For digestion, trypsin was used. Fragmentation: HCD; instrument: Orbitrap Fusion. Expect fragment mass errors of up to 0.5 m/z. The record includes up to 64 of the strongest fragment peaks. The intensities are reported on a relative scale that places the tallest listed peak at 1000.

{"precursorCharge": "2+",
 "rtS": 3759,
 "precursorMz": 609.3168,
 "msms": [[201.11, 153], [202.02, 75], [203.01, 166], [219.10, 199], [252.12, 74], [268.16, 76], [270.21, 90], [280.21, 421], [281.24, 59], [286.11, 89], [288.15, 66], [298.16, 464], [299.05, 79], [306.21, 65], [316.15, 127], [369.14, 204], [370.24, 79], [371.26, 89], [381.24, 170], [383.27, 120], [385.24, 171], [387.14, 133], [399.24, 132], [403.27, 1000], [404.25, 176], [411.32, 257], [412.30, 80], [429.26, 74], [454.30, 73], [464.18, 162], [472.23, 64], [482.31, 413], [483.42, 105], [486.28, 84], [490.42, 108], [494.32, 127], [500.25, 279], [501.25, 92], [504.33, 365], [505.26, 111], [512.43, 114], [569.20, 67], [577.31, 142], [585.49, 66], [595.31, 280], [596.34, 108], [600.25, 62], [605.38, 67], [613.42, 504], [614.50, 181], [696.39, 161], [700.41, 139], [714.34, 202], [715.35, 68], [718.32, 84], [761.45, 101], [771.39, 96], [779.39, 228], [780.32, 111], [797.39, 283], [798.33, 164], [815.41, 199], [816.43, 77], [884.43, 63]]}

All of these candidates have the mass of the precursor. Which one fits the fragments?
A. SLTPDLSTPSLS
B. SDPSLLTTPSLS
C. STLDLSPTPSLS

Option B.

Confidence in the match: confident
Fragment matches: 219.10 is y2 | 306.21 is y3 | 403.27 is y4 | 504.33 is y5 | 605.38 is y6 | 718.32 is y7 | 203.01 is b2 | 387.14 is b4 | 500.25 is b5 | 613.42 is b6 | 714.34 is b7 | 815.41 is b8 | 201.11 is y2-18 | 288.15 is y3-18 | 385.24 is y4-18 | 486.28 is y5-18 | 700.41 is y7-18 | 369.14 is b4-18 | 482.31 is b5-18 | 595.31 is b6-18 | 696.39 is b7-18 | 797.39 is b8-18 | 472.23 is a5 | 884.43 is a9 | 600.25 is parent-18^2+ | 404.25 is y4 isotope | 483.42 is b5-18 isotope | 501.25 is b5 isotope | 505.26 is y5 isotope | 596.34 is b6-18 isotope | 614.50 is b6 isotope | 715.35 is b7 isotope | 798.33 is b8-18 isotope | 816.43 is b8 isotope